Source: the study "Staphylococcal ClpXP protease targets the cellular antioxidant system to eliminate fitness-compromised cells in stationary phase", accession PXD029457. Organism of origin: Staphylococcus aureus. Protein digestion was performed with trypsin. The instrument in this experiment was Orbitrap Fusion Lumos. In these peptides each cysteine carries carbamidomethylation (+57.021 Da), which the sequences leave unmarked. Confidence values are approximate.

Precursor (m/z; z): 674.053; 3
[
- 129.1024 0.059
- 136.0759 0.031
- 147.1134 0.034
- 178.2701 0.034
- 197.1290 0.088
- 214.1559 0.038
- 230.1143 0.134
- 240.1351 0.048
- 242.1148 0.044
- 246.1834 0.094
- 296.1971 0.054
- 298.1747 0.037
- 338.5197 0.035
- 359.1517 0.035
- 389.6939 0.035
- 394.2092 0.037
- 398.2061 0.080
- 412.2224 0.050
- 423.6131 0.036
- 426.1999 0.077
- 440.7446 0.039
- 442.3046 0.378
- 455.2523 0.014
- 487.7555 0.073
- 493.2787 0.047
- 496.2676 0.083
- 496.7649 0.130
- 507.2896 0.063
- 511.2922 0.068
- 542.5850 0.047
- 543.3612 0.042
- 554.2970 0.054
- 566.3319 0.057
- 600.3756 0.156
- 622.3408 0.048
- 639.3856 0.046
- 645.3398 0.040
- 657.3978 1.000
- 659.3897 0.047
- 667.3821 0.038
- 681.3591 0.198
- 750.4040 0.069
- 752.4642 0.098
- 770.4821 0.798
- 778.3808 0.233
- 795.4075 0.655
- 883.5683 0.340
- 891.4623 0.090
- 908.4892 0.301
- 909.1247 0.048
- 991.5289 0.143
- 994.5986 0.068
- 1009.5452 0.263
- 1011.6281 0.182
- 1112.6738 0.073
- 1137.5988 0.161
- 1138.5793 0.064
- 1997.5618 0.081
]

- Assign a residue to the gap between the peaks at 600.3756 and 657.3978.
  Gap 57.0222: glycine (G), residue mass 57.0215.

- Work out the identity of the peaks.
    147.1134 y_1 +K
  246.1834 y_2 +V
  442.3046 y_4 +PV
  600.3756 y_6 +GT
  657.3978 y_7 +G
  770.4821 y_8 +I
  883.5683 y_9 +I
  1011.6281 y_10 +Q
  1112.6738 y_11 +T
  242.1148 b_2 +(+42.01)-AQ
  566.3319 b_5 +KPV
  681.3591 b_6 +D
  795.4075 b_7 +N
  398.2061 b_7++
  908.4892 b_8 +I
  1009.5452 b_9 +T
  1137.5988 b_10 +Q
  129.1024 y_1-H2O
  639.3856 y_7-H2O
  752.4642 y_8-H2O
  994.5986 y_10-NH3
  778.3808 b_7-NH3
  389.6939 b_7-NH3++
  891.4623 b_8-NH3
  991.5289 b_9-H2O
  496.2676 b_9-H2O++
  496.7649 b_9-NH3++
  197.1290 internal PV
  230.1143 internal TQ
  296.1971 internal PVV
  426.1999 internal PVDN

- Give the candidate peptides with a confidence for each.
  (+42.01)-AQKPVDNITQIIGGTPVVK 0.99

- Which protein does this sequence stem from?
  Cysteine synthase (cysK, P63870), residues 2 to 20.

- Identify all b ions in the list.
  b2, b5, b6, b7, b8, b9 and b10.

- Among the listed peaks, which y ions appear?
  y1, y2, y4, y6, y7, y8, y9, y10 and y11.